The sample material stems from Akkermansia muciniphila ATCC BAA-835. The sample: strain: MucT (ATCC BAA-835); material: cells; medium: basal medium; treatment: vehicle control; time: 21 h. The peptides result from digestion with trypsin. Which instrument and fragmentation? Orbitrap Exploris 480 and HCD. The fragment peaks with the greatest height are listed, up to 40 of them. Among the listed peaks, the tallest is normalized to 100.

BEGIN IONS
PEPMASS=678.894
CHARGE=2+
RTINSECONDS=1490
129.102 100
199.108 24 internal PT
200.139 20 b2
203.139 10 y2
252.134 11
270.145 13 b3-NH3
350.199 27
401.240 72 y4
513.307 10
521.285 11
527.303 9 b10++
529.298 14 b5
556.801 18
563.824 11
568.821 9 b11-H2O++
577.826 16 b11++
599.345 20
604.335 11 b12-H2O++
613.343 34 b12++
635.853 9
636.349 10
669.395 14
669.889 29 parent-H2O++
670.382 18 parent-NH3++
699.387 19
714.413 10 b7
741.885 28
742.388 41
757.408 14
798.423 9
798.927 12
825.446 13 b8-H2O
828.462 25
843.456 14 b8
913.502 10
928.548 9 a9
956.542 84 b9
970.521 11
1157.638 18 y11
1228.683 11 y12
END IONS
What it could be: {"KASELGKEIPTAL": "99%"}
PTMs: none
Molecular formula: C60H105N15O20
Theoretical neutral mass: 1355.7660 Da
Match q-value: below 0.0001
Organism: Akkermansia muciniphila
Measured neutral mass: 1355.773 Da